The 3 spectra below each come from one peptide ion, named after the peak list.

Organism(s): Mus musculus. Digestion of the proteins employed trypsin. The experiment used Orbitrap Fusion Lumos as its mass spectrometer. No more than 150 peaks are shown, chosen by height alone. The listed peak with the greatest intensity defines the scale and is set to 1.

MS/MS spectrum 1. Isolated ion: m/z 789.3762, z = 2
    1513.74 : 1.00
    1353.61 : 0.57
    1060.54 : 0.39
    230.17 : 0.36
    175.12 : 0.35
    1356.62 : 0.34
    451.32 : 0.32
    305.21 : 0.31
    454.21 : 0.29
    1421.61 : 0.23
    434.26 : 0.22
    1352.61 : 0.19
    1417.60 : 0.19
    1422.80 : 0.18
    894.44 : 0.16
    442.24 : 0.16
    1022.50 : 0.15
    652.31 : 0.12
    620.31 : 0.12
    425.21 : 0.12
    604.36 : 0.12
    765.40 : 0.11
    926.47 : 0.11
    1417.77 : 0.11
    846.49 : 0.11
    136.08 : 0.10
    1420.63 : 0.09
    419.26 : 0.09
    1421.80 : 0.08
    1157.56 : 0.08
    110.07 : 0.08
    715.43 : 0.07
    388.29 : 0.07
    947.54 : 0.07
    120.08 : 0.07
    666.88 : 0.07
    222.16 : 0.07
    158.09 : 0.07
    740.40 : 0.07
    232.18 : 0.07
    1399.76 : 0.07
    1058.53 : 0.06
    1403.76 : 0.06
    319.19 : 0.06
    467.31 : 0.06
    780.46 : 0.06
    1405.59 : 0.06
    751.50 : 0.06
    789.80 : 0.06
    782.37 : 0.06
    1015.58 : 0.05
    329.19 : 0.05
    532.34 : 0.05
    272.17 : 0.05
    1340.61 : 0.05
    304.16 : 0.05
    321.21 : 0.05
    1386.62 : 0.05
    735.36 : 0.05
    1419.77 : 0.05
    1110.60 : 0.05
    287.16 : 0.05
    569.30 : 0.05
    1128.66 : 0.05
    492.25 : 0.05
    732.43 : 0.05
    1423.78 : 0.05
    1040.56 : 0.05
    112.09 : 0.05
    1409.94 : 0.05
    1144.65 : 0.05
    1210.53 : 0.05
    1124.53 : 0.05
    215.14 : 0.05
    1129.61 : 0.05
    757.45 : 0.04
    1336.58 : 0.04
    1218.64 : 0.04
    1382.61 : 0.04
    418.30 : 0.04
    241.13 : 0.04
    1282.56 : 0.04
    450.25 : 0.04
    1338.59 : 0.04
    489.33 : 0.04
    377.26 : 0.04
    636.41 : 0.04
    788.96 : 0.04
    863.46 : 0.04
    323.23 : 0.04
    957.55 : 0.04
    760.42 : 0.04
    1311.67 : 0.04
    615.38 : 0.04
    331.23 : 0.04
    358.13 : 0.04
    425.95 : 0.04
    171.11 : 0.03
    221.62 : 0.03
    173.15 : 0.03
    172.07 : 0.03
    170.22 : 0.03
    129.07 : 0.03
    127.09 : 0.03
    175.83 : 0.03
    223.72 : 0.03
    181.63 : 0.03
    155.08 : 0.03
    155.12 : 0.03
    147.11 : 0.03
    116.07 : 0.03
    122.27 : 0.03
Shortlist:
1. [+304.2071]-C[+45.9877]PTLEQYAM[+15.9949]R, 90%
Assignments: 175.12 (y(1)) | 1124.53 (y(9)) | 454.21 (b(1)) | 652.31 (b(3)) | 765.40 (b(4)) | 894.44 (b(5)) | 1022.50 (b(6)) | 158.09 (y(1)-NH3) | 329.19 (y(3)-CH4SO) | 492.25 (y(4)-CH4SO) | 620.31 (y(5)-CH4SO) | 1060.54 (y(9)-CH4SO) | 112.09 (R-NH3 immonium) | 136.08 (Y immonium) | 305.21 (intact tag)

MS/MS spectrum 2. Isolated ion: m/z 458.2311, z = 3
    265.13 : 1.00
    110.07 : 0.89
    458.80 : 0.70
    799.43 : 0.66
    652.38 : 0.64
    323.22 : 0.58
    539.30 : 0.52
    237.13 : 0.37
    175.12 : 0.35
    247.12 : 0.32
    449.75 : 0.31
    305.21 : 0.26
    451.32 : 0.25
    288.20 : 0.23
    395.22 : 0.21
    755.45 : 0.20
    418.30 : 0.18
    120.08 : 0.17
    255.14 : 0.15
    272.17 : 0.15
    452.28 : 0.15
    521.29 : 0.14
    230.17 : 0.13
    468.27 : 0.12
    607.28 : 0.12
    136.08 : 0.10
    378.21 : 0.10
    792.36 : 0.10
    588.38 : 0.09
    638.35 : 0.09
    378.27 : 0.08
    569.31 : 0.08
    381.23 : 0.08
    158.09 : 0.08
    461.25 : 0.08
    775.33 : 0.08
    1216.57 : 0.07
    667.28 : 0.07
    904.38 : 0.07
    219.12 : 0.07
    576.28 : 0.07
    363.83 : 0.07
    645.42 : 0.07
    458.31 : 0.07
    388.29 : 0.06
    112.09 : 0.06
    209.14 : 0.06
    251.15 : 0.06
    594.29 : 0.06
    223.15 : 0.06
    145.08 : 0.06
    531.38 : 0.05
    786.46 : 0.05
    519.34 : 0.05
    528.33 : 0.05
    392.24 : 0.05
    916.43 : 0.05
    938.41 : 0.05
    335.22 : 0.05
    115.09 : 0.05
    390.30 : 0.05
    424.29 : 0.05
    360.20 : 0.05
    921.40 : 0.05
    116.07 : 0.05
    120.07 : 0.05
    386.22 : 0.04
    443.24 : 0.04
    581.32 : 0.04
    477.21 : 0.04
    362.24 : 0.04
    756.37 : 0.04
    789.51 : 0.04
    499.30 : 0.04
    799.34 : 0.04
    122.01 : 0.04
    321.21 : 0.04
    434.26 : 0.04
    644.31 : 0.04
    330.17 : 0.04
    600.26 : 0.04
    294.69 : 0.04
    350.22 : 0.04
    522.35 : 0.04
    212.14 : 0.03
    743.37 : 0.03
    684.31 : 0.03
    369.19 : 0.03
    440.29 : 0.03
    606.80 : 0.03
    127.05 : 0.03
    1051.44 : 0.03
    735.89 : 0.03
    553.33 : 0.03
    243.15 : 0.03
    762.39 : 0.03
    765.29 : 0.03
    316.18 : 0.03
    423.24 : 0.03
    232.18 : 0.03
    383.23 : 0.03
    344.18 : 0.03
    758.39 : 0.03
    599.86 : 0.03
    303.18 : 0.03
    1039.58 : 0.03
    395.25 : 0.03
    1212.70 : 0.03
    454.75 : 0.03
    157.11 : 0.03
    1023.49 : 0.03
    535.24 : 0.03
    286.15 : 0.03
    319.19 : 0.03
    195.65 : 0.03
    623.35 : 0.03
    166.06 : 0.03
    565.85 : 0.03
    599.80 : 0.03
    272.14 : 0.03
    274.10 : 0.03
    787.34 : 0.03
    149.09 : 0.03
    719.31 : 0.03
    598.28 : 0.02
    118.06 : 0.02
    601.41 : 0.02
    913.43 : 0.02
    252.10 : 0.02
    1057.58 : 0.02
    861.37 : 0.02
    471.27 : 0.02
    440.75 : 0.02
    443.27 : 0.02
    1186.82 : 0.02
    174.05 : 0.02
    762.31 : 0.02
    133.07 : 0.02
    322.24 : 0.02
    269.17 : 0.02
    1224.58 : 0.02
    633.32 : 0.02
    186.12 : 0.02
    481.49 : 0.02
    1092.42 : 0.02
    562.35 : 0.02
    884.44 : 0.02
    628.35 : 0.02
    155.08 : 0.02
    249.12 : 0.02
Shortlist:
1. [+304.2071]-FEGC[+45.9877]TGRPR, 90%
Assignments: 175.12 (y(1)) | 272.17 (y(2)) | 243.15 (y(4)++) | 792.36 (y(7)) | 921.40 (y(8)) | 452.28 (b(1)) | 581.32 (b(2)) | 638.35 (b(3)) | 787.34 (b(4)) | 157.11 (y(1)-H2O) | 158.09 (y(1)-NH3) | 255.14 (y(2)-NH3) | 468.27 (y(4)-NH3) | 569.31 (y(5)-NH3) | 775.33 (y(7)-NH3) | 904.38 (y(8)-NH3) | 424.29 (a(1)) | 553.33 (a(2)) | 112.09 (R-NH3 immonium) | 120.08 (F immonium) | 305.21 (intact tag)

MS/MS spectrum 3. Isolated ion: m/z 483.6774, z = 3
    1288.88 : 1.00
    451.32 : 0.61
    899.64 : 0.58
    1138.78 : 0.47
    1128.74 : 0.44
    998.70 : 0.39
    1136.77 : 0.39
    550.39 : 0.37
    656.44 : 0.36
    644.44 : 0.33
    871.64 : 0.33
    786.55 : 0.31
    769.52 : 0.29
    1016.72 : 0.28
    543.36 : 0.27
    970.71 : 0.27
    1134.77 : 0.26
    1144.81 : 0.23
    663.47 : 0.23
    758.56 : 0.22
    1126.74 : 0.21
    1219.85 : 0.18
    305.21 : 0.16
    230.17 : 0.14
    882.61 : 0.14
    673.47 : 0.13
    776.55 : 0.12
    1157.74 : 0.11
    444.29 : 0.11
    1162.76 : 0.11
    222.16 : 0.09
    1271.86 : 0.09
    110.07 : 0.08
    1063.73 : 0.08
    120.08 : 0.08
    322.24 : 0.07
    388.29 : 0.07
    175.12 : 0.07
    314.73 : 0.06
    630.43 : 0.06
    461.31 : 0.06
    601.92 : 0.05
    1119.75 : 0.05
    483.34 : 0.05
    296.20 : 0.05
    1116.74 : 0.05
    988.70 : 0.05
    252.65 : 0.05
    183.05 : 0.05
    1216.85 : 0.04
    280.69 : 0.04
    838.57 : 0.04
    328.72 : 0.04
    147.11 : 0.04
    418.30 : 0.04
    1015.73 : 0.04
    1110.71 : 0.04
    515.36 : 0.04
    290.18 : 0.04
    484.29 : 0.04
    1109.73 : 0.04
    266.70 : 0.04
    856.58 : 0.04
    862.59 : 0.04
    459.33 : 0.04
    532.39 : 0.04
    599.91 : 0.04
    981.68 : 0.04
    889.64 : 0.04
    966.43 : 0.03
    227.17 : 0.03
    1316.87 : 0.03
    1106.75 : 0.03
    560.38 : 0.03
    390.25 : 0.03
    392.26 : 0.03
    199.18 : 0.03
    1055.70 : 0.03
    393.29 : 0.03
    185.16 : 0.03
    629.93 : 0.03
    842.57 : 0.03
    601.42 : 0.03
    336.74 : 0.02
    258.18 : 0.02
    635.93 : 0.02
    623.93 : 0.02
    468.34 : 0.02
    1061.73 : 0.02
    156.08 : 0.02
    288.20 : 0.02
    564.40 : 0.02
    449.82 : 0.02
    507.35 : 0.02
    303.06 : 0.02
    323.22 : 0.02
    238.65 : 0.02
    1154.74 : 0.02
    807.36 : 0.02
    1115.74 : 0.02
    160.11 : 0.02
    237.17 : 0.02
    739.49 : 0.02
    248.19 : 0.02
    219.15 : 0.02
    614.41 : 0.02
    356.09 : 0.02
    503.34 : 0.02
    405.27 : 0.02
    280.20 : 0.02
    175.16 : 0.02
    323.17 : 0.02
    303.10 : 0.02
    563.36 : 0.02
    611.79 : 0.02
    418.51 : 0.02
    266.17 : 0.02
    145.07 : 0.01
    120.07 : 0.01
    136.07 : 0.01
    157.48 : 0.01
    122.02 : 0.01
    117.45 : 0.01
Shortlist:
1. [+304.2071]-RVILLVK[+304.2071], 99%
Assignments: 451.32 (y(1)) | 550.39 (y(2)) | 663.47 (y(3)) | 776.55 (y(4)) | 889.64 (y(5)) | 988.70 (y(6)) | 461.31 (b(1)) | 560.38 (b(2)) | 280.69 (b(2)++) | 673.47 (b(3)) | 786.55 (b(4)) | 899.64 (b(5)) | 998.70 (b(6)) | 543.36 (b(2)-NH3) | 656.44 (b(3)-NH3) | 328.72 (b(3)-NH3++) | 769.52 (b(4)-NH3) | 882.61 (b(5)-NH3) | 981.68 (b(6)-NH3) | 532.39 (a(2)) | 758.56 (a(4)) | 871.64 (a(5)) | 970.71 (a(6)) | 305.21 (intact tag)